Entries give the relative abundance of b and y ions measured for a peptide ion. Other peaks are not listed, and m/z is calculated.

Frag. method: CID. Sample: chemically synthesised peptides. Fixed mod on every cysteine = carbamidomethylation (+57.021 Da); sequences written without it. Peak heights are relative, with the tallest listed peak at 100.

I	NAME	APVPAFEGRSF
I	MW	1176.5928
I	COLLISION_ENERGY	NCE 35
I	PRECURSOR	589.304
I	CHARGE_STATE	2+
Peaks
169.097 <3> "b2"
268.166 <18> "b3"
365.218 <1> "b4"
436.255 <2> "b5"
455.725 <57> "y8++"
466.241 <5> "y4"
505.259 <28> "y9++"
506.764 <2> "b10++"
553.785 <5> "y10++"
595.283 <3> "y5"
712.366 <2> "b7"
742.352 <7> "y6"
813.389 <4> "y7"
910.442 <100> "y8"
1009.510 <5> "y9"
//

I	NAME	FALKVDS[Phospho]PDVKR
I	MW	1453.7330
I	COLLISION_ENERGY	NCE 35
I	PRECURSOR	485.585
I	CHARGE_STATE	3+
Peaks
175.119 <19> "y1"
201.645 <37> "y3++"
219.113 <25> "b2"
259.158 <3> "y4++"
280.184 <2> "b5++"
303.214 <11> "y2"
307.685 <100> "y5++"
332.197 <6> "b3"
391.184 <24> "y6++"
402.282 <20> "y3"
421.196 <6> "b7++"
448.697 <4> "y7++"
460.292 <9> "b4"
498.232 <7> "y8++"
517.309 <10> "y4"
527.236 <16> "b9++"
559.360 <4> "b5"
562.279 <16> "y9++"
576.770 <2> "b10++"
614.362 <9> "y5"
618.821 <82> "y10++"
640.818 <29> "b11++"
654.340 <17> "y11++"
674.387 <14> "b6"
781.360 <5> "y6"
841.386 <4> "b7"
995.456 <1> "y8"
1053.465 <1> "b9"
//

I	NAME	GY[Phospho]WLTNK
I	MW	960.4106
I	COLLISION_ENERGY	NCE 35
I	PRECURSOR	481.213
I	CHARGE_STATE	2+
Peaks
147.113 <5> "y1"
238.147 <1> "y4++"
261.156 <19> "y2"
301.058 <55> "b2"
331.187 <2> "y5++"
362.203 <83> "y3"
452.702 <8> "y6++"
475.287 <58> "y4"
487.138 <41> "b3"
600.222 <37> "b4"
661.367 <100> "y5"
701.269 <23> "b5"
815.312 <8> "b6"
//

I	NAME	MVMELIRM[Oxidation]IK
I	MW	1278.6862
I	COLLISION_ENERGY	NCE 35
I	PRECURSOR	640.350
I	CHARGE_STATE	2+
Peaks
231.116 <33> "b2"
260.197 <8> "y2"
362.157 <12> "b3"
395.254 <14> "y6++"
407.232 <65> "y3"
437.238 <12> "b7++"
459.776 <14> "y7++"
491.199 <33> "b4"
510.756 <35> "b8++"
525.296 <100> "y8++"
563.333 <55> "y4"
567.298 <10> "b9++"
574.830 <37> "y9++"
604.283 <31> "b5"
676.417 <37> "y5"
717.367 <14> "b6"
789.502 <41> "y6"
873.469 <35> "b7"
918.544 <31> "y7"
1020.504 <24> "b8"
1049.585 <51> "y8"
1133.588 <71> "b9"
//

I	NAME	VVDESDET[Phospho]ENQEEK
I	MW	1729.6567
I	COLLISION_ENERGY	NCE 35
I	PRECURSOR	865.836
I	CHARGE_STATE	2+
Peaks
276.155 <11> "y2"
314.171 <19> "b3"
405.198 <22> "y3"
443.214 <18> "b4"
530.246 <15> "b5"
533.257 <20> "y4"
543.703 <2> "y8++"
644.732 <9> "y10++"
645.273 <28> "b6"
647.299 <100> "y5"
709.254 <24> "y11++"
766.767 <65> "y12++"
774.315 <30> "b7"
776.342 <30> "y6"
816.301 <7> "y13++"
955.329 <2> "b8"
957.356 <49> "y7"
1084.372 <20> "b9"
1086.399 <22> "y8"
1198.415 <11> "b10"
1201.426 <48> "y9"
1288.458 <55> "y10"
1326.473 <16> "b11"
1417.500 <12> "y11"
1455.516 <13> "b12"
1532.527 <32> "y12"
1584.558 <13> "b13"
//

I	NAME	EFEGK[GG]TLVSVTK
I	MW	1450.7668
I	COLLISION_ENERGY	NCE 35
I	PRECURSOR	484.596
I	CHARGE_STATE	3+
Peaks
248.160 <2> "y2"
267.168 <5> "y5++"
277.118 <1> "b2"
323.710 <4> "y6++"
347.229 <4> "y3"
353.164 <2> "b5++"
374.234 <7> "y7++"
403.688 <2> "b6++"
434.261 <29> "y4"
460.230 <9> "b7++"
463.182 <4> "b4"
495.303 <2> "y8++"
509.764 <2> "b8++"
523.814 <6> "y9++"
533.329 <100> "y5"
588.335 <4> "y10++"
646.413 <11> "y6"
653.338 <1> "b11++"
661.869 <2> "y11++"
705.320 <1> "b5"
747.461 <5> "y7"
//